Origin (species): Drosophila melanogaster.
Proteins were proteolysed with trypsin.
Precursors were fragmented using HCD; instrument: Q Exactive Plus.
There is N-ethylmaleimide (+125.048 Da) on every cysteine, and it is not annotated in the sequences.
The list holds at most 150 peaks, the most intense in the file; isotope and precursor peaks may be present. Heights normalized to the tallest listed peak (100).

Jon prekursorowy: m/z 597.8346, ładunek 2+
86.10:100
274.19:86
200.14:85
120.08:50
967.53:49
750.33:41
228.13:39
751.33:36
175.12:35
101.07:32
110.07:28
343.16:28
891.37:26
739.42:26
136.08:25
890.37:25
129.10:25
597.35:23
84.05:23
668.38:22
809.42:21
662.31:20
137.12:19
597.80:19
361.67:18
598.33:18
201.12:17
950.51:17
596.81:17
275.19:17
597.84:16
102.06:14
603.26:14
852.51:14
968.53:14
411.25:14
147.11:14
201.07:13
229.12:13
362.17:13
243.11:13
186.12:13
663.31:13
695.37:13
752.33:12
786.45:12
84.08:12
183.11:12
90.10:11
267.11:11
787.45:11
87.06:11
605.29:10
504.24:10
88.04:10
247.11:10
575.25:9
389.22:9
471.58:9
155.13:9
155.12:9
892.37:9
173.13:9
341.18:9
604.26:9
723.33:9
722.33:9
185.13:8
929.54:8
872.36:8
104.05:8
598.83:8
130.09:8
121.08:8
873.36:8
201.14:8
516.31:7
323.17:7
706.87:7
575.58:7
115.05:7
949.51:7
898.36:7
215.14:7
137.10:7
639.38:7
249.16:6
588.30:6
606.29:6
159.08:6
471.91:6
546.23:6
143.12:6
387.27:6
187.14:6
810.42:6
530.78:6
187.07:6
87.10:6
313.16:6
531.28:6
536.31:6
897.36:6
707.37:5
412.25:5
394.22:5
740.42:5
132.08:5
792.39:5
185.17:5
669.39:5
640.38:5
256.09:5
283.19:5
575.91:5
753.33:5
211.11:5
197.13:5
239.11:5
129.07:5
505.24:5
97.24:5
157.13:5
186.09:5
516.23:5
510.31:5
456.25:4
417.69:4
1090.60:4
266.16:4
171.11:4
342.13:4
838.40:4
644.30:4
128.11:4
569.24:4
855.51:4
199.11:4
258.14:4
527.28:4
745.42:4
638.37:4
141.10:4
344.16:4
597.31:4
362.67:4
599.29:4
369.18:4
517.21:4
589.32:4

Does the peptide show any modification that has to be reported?
Yes, a heavy SILAC label on K11.

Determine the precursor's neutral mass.
1193.655 Da [(m/z − 1.00728) × 2].

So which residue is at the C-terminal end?
Lysine, i.e. K.

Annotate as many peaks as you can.
y1+ 155.13 | y2+ 283.19 | y3+ 411.25 | y4+ 510.31 | y6+ 668.38 | y7+ 739.42 | y8+ 852.51 | y9+ 967.53 | b2+ 228.13 | b3+ 343.16 | b4+ 456.25 | b5+ 527.28 | y1-H2O+ 137.12 | y2-NH3+ 266.16 | y3-NH3+ 394.22 | y9-H2O+ 949.51 | y9-NH3+ 950.51 | b2-NH3+ 211.11 | a1+ 87.06 | a2+ 200.14 | precursor-NH3++ 589.32 | internal ASV 258.14 | Imm-Q-NH3 84.05 | Imm-L/I 86.10 | Imm-D 88.04 | Imm-Q 101.07 | Imm-L/I isotope 87.10 | a2+ isotope 201.14 | b3+ isotope 344.16 | y3+ isotope 412.25 | y6+ isotope 669.39 | y7+ isotope 740.42 | y9+ isotope 968.53

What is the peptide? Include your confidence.
NIDLAASVQQK[Label:13C(6)15N(2)]
Est. probability: 99%
Alternatives: none close

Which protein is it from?
Protein ROP (Rop, Q07327), residues 209 to 219.

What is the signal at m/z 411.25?
Peak m/z 411.25 -> y3+: the last 3 residues (QQK), charge 1+.

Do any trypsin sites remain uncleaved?
There are none.